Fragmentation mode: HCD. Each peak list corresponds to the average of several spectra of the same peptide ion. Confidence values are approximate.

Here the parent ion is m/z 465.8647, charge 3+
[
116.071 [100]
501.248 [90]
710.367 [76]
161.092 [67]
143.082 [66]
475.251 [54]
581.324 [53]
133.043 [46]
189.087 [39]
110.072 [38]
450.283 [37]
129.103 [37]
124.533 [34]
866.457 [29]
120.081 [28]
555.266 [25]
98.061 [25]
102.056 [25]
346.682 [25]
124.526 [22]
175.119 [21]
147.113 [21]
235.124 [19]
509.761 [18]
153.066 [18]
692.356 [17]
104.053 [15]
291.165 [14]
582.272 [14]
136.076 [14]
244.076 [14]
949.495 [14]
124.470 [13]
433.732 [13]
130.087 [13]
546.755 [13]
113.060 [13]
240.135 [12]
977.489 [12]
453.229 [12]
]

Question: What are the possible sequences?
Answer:
1. STC(cam)T(ph)GVEMFRK, 99%

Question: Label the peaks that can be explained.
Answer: 102.056 imm(E) | 104.053 imm(M) | 120.081 imm(F) | 129.103 y1-H2O | 130.087 y1-NH3 | 133.043 imm(C(cam)) | 147.113 y1 | 161.092 a2 | 189.087 b2 | 291.165 y4^2 | 346.682 y5-H2O^2 | 433.732 y7^2 | 450.283 y3 | 475.251 y8-H3PO4^2 | 555.266 y9-H3PO4^2 | 581.324 y4 | 692.356 y5-H2O | 710.367 y5 | 866.457 y7 | 949.495 y8-H3PO4

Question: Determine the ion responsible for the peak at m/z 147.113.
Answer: Ion y1 is the peak at m/z 147.113: the last residue (K), charge 1+.

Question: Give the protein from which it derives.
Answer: Elongation factor Tu 2 (tufB, P0CE48), residues 254 to 264 (other genes whose proteins hold it: 1).

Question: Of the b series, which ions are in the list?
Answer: b2.